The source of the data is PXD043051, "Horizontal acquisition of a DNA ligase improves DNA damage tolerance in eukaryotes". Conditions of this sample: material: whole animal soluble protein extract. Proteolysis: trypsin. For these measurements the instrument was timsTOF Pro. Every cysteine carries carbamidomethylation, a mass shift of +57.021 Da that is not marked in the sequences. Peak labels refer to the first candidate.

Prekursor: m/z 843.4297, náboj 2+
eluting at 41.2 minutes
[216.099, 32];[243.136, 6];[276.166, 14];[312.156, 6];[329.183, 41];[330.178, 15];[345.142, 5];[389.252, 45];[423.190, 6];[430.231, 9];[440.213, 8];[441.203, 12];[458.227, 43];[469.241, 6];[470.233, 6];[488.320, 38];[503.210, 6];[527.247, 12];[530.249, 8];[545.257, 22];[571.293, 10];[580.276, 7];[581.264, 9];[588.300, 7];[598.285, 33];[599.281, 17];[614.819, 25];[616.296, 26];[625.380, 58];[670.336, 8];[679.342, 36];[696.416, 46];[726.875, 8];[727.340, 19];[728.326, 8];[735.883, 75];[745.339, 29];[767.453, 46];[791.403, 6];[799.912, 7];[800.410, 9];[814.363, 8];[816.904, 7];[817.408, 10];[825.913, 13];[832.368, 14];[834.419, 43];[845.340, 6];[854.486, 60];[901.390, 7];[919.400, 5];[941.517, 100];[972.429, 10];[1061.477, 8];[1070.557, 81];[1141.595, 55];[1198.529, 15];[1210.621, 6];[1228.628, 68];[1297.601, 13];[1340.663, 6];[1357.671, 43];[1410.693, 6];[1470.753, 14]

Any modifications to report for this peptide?
No, none.

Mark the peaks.
y2 276.166 | y3 389.252 | y4 488.320 | y5 625.380 | y6 696.416 | y7 767.453 | y8 854.486 | y9 941.517 | y10 1070.557 | y11 1141.595 | y12 1228.628 | y12^2+ 614.819 | y13 1357.671 | y13^2+ 679.342 | y14 1470.753 | y14^2+ 735.883 | y15^2+ 799.912 | b2 216.099 | b3 329.183 | b4 458.227 | b5 545.257 | b6 616.296 | b7 745.339 | b8 832.368 | b9 919.400 | b11 1061.477 | b12 1198.529 | b13 1297.601 | b14 1410.693 | y12-H2O 1210.621 | y13-H2O^2+ 670.336 | y14-H2O^2+ 726.875 | y15-NH3^2+ 791.403 | b3-NH3 312.156 | b4-H2O 440.213 | b4-NH3 441.203 | b5-H2O 527.247 | b6-H2O 598.285 | b8-H2O 814.363 | b9-H2O 901.390 | b10-H2O 972.429 | a4 430.231 | a6 588.300 | parent-H2O^2+ 834.419 | internal IE 243.136 | y15^2+ M+1 800.410

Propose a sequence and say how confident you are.
1. SQIESAESSAAHVLTR, 0.99

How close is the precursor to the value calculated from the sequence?
Since the calculated m/z is 843.4263, the error works out to +4.0 ppm.

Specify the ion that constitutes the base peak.
mz=941.517; ion=y9; description=the last 9 residues (SSAAHVLTR), charge 1+

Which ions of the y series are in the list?
y2, y3, y4, y5, y6, y7, y8, y9, y10, y11, y12, y13, y14 and y15.